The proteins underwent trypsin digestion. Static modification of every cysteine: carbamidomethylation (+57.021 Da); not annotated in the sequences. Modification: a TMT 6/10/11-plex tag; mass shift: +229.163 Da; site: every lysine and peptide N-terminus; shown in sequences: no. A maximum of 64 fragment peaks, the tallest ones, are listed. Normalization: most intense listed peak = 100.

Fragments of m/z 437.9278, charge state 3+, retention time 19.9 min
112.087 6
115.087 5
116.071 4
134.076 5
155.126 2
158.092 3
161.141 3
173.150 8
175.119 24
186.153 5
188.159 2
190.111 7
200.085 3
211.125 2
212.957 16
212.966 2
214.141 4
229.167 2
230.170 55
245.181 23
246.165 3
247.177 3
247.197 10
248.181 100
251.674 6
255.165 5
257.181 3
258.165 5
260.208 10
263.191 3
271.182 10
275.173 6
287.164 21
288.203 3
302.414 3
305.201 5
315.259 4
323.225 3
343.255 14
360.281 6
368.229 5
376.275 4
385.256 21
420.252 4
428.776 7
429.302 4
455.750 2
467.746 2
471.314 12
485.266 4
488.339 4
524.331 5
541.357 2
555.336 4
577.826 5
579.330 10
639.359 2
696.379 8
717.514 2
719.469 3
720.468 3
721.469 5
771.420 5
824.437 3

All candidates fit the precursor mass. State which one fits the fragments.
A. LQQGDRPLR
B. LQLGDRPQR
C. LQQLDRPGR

LQQGDRPLR, choice A.

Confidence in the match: 99%
Matched peaks:
112.087  immonium R-NH3
158.092  y1-NH3
175.119  y1
230.170  tag ion
271.182  y4^2
288.203  y2
315.259  a1
343.255  b1
368.229  y3-NH3
385.256  y3
455.750  b6-NH3^2
471.314  b2
485.266  y8^2
524.331  y4-NH3
541.357  y4
696.379  y6-NH3
771.420  b5
824.437  y7-NH3